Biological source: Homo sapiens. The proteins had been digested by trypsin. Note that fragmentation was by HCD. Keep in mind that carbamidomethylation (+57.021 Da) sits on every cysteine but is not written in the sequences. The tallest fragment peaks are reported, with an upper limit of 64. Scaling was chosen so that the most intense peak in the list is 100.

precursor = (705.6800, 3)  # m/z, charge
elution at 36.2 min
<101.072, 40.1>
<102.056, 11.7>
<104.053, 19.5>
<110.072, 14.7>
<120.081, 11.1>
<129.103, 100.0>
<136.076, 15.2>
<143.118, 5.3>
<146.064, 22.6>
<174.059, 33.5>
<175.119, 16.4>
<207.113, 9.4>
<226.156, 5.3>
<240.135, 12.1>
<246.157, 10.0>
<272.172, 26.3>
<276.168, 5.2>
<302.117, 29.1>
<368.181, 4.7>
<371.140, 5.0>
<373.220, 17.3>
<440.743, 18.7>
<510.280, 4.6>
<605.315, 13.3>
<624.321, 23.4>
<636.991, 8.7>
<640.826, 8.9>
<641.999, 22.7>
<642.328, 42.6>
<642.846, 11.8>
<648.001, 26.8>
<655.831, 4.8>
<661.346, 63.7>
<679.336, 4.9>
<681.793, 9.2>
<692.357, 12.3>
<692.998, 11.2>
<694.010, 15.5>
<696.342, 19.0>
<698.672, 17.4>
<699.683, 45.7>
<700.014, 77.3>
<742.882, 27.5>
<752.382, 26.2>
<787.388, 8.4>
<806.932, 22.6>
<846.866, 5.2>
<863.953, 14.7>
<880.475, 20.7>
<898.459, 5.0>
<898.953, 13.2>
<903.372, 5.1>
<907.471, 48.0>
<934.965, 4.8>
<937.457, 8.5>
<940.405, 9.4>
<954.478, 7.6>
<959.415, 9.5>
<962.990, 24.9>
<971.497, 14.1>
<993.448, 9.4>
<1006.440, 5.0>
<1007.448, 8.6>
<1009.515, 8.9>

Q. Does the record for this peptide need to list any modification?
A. Yes. Mods: acetylation on the N-terminus.

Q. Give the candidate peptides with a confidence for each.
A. (+42.01)-MQSNKTFNLEKQNHTPR (90%)

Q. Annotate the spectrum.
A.
101.072,imm Q
102.056,imm E
104.053,imm M
110.072,imm H
120.081,imm F
146.064,a1
174.059,b1
175.119,y1
272.172,y2
302.117,b2
368.181,y6-NH3++
371.140,b3-H2O
373.220,y3
440.743,y7++
510.280,y4
605.315,y15+++
624.321,y5
648.001,y16+++
692.357,y11++
699.683,precursor-H2O+++
700.014,precursor-NH3+++
742.882,y12++
752.382,y6
806.932,y13++
863.953,y14++
880.475,y7
898.459,y15-H2O++
898.953,y15-NH3++
907.471,y15++
962.990,y16-NH3++
971.497,y16++
993.448,b8
1009.515,y8